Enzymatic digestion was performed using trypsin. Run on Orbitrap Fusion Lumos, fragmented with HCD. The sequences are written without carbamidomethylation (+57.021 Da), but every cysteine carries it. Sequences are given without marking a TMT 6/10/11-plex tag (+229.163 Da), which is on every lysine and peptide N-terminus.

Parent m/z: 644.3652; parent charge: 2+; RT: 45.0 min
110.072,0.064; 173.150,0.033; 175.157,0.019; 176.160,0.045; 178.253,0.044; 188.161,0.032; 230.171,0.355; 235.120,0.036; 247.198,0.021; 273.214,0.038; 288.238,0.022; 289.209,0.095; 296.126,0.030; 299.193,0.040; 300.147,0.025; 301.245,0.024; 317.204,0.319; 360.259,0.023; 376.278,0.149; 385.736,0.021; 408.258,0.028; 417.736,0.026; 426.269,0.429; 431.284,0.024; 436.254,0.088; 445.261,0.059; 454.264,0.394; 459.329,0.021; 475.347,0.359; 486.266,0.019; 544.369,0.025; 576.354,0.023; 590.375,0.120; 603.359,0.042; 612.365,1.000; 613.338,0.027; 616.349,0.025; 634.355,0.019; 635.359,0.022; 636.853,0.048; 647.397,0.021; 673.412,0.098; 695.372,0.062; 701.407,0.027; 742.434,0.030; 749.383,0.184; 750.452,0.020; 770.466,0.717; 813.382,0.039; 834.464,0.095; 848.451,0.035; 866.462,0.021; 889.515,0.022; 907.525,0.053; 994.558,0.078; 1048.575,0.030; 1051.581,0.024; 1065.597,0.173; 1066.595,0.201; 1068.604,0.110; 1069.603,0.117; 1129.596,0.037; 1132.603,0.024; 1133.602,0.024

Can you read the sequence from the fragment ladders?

For precursor m/z 644.3652 and charge 2+: neutral mass 1286.716 Da.

y series from the C-terminal end, starting value H2O + H+ (19.018):
y1 376.278: +357.260 = K(+229.16)
y2 475.347: +99.069 = V
y3 590.375: +115.028 = D
y5 834.464: +244.089 = a gap consistent with D + E, or M(+15.99) + P
MH+ minus the last y ion: 453.26 = a gap consistent with H + S, after taking off the terminal +229.16

Start at 1.007 (a proton) and follow the b series from the N-terminus:
b1 317.204: +316.197 = S with the terminal +229.16
b2 454.264: +137.060 = H
b? 813.382: +359.118 = a stretch that the mass alone does not identify
Delta mass, final b ion to full peptide (MH+ minus water): 456.33 = a gap consistent with K(+229.16) + V

Putting the steps together: SH<gap 244.089>DVK. This is not a full sequence.

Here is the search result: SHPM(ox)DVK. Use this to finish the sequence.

244.089 = PM(ox) (calculated 244.088)
The peptide's calculated mass is 1286.706 Da.

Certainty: 99%
Marked peaks: 110.072 imm(H); 230.171 tag ion; 289.209 a(1); 317.204 b(1); 376.278 y(1); 385.736 y(5)-CH4SO++; 417.736 y(5)++; 426.269 a(2); 436.254 b(2)-H2O; 454.264 b(2); 475.347 y(2); 486.266 y(6)++; 590.375 y(3); 612.365 precursor-CH4SO++; 634.355 b(4)-CH4SO; 635.359 precursor-H2O++; 673.412 y(4)-CH4SO; 749.383 b(5)-CH4SO; 770.466 y(5)-CH4SO; 813.382 b(5); 834.464 y(5); 848.451 b(6)-CH4SO; 907.525 y(6)-CH4SO